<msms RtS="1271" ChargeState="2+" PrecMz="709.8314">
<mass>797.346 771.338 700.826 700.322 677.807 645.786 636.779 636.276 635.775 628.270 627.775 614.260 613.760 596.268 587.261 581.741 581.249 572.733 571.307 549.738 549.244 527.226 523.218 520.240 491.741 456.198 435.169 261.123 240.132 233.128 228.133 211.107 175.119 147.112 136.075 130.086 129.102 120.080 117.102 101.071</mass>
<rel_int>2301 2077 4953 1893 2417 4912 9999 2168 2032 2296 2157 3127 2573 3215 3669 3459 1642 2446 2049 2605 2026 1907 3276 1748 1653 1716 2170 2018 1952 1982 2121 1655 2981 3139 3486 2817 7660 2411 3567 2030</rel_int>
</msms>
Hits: unassigned
Measured neutral mass: 1417.648 Da

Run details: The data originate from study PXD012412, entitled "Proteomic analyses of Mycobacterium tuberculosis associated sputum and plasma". The study's record names Mycobacterium tuberculosis and Homo sapiens. Sample details: material: blood plasma; extract: FASP tryptic digest. The digestion used trypsin. Acquisition details: instrument Q Exactive, fragmentation HCD.